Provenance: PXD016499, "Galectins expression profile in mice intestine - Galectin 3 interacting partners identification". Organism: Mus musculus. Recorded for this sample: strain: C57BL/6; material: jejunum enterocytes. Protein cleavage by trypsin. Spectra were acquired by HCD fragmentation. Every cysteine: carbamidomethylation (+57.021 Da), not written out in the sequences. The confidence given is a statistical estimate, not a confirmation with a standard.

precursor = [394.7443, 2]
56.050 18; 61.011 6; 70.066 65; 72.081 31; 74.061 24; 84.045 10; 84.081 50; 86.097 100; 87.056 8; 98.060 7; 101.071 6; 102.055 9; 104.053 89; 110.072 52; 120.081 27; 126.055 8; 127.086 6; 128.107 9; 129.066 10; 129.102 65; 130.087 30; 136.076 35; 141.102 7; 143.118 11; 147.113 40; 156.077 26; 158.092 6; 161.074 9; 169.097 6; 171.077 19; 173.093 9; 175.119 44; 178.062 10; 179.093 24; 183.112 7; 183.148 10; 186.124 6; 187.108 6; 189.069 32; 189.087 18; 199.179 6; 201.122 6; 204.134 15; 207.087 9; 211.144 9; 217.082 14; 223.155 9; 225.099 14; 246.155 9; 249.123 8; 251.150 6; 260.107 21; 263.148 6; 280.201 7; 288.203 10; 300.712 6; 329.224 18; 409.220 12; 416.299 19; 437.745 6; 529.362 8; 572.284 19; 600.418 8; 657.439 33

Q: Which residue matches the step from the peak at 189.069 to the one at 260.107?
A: The spacing comes out at 71.038. That corresponds to alanine (A), residue mass 71.037.

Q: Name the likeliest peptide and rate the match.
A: MGAILRK
Estimated confidence: near certain, 99%

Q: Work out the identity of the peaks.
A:
* 86.097 = Imm-L/I
* 104.053 = Imm-M
* 129.102 = y1-18
* 84.081 = Imm-K-17
* 147.113 = y1
* 657.439 = y6
* 189.069 = b2
* 130.087 = y1-17
* 260.107 = b3
* 416.299 = y3
* 329.224 = y6(2+)
* 161.074 = a2
* 600.418 = y5
* 300.712 = y5(2+)

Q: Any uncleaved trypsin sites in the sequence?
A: Total missed: 1 (after R6).

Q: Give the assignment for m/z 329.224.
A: m/z 329.224 corresponds to y6(2+), i.e. the last 6 residues (GAILRK), charge 2+.

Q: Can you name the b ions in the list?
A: b2 and b3.

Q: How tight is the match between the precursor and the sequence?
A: Since the calculated m/z is 394.7442, the error works out to +0.3 ppm.